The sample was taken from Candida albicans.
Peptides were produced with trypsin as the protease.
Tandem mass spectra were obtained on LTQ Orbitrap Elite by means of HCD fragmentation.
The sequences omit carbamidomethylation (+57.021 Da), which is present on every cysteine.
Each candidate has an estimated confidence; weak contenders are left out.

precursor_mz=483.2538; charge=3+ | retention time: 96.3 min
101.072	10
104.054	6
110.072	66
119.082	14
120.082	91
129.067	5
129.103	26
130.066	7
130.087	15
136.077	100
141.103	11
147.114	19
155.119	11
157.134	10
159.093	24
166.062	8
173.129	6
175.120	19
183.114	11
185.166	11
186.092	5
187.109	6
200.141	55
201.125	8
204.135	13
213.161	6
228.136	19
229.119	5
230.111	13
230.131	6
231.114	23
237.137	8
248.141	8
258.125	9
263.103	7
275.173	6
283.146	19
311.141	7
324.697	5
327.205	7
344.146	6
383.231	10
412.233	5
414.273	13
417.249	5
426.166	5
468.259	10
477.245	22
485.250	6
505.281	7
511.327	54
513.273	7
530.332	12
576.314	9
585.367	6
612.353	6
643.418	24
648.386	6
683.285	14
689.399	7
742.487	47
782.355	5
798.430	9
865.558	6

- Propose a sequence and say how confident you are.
  QFYFDVHPPLGK (99%)

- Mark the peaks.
  immonium Y at 136.077, immonium F at 120.082, immonium H at 110.072, y5 at 511.327, y1-H2O at 129.103, parent-H2O 3+ at 477.245, internal-FY-CO at 283.146, y1 at 147.114, y1-NH3 at 130.087, b5-H2O at 683.285, y2 at 204.135, y4 at 414.273, a1 at 101.072, b2-H2O at 258.125, internal-VH at 237.137, a2 at 248.141, internal-FD at 263.103, y9 2+ at 505.281, internal-FY at 311.141, y6 at 648.386, y2-NH3 at 187.109, b6-H2O at 782.355, y6 2+ at 324.697, internal-YFD at 426.166

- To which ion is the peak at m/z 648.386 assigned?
  m/z 648.386 is assigned as y6, that is, the last 6 residues (HPPLGK), charge 1+.